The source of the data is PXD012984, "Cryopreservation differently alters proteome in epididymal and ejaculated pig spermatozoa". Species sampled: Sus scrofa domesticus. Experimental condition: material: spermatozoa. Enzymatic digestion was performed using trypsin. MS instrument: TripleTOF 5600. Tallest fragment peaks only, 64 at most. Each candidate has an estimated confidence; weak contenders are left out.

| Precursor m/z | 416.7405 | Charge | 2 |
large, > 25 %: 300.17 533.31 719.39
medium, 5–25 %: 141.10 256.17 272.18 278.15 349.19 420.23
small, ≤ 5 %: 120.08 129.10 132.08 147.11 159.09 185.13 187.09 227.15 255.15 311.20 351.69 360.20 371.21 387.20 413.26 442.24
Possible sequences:
  LWIAAMK - almost certain, 99%
Modified residues: none; Cleavages seen: 6 of 6; Source protein: Glutathione S-transferase omega (GSTO2, A0A8D0NJ13); Taxon: Sus scrofa; Observed mass: 831.466 Da; Residues the ladder does not order: none
Labelled peaks: y1 at 147.11; y2 at 278.15; y3 at 349.19; y4 at 420.23; y5 at 533.31; y6 at 719.39; y6²⁺ at 360.20; b2 at 300.17; b3 at 413.26; y1-H2O at 129.10; y6-NH3²⁺ at 351.69; a2 at 272.18; int. IA at 185.13; int. IAA at 256.17; int. WIA at 371.21; int. IAAM at 387.20; int. WIAA at 442.24; W immonium at 159.09